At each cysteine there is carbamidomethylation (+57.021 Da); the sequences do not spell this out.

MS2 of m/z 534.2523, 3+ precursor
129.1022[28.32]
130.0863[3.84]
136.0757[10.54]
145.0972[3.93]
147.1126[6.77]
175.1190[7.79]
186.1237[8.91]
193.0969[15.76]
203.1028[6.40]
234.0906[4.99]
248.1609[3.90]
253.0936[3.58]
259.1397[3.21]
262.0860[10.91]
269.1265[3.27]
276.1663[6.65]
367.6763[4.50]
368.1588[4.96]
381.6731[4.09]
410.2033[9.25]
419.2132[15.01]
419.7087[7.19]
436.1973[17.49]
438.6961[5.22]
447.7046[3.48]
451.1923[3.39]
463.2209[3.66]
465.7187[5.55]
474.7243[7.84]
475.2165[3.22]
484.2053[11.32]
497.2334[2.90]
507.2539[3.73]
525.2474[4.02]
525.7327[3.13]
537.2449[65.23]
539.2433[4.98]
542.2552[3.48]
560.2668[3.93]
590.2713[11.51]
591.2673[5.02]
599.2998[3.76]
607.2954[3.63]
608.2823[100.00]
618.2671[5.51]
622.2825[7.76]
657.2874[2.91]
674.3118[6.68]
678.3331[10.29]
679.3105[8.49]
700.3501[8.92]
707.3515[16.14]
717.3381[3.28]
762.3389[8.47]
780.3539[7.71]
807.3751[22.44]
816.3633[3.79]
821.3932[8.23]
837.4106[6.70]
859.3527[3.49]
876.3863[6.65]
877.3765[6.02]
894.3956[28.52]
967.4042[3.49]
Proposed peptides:
1) GYKGTDGTNVATCTR [99%]
PTMs: only the fixed ones
Precursor error: +2.5 ppm
Backbone bonds with an ion: 10 of 14
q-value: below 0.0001
Fragment matches: 608.2823 y_5, 537.2449 y_4, 894.3956 b_9, 436.1973 y_3, 707.3515 y_6, 193.0969 a_2, 590.2713 y_5-H2O, 262.0860 int. TC, 136.0757 imm(Y), 186.1237 int. KG, 679.3105 b_7, 762.3389 b_8-H2O, 821.3932 y_7, 175.1190 y_1, 622.2825 b_6, 780.3539 b_8, 276.1663 y_2, 876.3863 b_9-H2O, 877.3765 b_9-NH3, 618.2671 y_12-NH3++, 438.6961 b_9-H2O++, 234.0906 int. TC-CO, 381.6731 b_8-H2O++, 507.2539 b_5, 447.7046 b_9++, 269.1265 y_4++, 259.1397 y_2-NH3, 497.2334 b_10++

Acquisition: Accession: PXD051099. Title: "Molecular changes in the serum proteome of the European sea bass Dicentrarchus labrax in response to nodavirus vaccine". The sample was sourced from Dicentrarchus labrax. Recorded for this sample: material: blood serum. Digestion of the proteins employed trypsin. Data were collected on Orbitrap Exploris 480.